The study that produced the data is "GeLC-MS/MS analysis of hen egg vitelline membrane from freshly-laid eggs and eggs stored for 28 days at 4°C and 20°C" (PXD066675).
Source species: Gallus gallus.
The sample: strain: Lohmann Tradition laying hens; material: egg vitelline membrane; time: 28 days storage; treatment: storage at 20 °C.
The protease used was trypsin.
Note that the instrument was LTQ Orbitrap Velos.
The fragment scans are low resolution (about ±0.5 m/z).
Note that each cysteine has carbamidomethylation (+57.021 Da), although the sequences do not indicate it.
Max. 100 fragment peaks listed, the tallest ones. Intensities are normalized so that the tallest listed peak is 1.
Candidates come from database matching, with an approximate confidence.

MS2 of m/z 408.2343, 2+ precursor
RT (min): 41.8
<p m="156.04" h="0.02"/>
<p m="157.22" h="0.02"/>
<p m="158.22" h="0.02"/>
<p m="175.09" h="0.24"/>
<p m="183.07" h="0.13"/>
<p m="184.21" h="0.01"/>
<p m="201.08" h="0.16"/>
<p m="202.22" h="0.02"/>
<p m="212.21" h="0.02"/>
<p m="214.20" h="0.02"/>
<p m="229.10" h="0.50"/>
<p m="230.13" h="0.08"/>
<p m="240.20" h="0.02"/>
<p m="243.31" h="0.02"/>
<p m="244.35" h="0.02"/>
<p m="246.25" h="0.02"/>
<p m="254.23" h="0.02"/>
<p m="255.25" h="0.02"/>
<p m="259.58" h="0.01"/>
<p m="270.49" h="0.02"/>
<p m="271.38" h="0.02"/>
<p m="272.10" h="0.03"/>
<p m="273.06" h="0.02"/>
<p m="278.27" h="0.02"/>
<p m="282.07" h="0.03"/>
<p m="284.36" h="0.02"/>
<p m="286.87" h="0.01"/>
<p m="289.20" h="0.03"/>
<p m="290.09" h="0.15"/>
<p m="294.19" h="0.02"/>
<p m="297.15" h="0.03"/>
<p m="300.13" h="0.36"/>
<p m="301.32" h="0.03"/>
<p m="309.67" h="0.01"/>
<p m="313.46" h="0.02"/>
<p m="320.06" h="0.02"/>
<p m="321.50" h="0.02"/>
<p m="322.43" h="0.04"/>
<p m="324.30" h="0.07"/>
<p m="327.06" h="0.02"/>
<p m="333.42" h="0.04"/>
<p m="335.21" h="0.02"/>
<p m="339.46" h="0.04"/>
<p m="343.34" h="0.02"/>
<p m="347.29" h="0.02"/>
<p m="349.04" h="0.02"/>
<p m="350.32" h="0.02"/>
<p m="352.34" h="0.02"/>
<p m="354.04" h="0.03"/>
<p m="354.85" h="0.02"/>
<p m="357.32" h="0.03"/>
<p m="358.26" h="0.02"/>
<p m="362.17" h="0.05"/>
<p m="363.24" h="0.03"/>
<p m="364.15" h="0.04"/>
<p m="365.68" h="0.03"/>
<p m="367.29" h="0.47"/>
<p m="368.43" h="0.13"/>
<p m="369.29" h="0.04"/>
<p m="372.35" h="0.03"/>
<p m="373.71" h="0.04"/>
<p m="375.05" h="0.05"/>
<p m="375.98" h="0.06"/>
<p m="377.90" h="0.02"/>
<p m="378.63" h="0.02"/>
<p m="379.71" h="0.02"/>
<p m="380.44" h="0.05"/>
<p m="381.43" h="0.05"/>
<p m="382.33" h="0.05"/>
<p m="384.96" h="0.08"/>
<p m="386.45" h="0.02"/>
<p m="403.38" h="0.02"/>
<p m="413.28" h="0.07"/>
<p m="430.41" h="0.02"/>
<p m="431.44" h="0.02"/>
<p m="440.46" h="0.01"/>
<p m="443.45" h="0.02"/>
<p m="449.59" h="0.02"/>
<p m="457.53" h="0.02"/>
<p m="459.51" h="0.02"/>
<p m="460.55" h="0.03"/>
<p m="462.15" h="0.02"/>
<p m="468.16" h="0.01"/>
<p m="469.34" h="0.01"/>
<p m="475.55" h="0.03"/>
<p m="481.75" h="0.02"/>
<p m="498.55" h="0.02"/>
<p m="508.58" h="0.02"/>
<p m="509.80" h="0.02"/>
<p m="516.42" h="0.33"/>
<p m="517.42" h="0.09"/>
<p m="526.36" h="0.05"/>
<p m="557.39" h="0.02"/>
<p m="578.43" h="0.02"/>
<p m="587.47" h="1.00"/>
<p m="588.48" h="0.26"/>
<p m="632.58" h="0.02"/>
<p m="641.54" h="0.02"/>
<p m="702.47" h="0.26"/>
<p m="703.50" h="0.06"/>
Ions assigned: 175.09 y1, 201.08 a2, 229.10 b2, 290.09 y2, 300.13 b3, 413.28 b4, 516.42 y4, 517.42 y4 isotope, 526.36 b5, 587.47 y5, 588.48 y5 isotope, 702.47 y6, 703.50 y6 isotope
Matches:
1. IDALLDR - 0.99
Formula: C35H62N10O12; Theoretical neutral mass: 814.4549 Da; Cleavages seen: 6 of 6